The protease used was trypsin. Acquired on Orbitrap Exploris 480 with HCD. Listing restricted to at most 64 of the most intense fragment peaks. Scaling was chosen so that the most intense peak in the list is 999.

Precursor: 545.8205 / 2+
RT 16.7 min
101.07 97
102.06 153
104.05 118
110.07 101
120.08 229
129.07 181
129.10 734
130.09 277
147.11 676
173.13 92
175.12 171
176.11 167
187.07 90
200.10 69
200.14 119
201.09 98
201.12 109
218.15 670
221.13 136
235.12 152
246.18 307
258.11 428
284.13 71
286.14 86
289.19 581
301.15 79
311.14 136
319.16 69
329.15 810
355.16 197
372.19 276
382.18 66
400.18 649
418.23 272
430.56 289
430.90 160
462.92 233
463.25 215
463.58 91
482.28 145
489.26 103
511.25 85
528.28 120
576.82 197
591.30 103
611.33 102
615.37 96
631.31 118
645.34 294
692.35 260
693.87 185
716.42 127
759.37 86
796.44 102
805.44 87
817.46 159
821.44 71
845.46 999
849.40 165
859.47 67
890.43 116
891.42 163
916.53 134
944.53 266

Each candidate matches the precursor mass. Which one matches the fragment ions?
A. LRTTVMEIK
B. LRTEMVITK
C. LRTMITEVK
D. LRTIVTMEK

(C)
b and y ion matches: 3 for A, 4 for B, 7 for C and 3 for D.

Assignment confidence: 98%
Fragment annotation:
147.11 → y1
246.18 → y2
821.44 → y7
615.37 → b5
716.42 → b6
845.46 → b7
944.53 → b8
129.10 → y1-H2O
130.09 → y1-NH3
817.46 → a7
916.53 → a8
102.06 → immonium E
104.05 → immonium M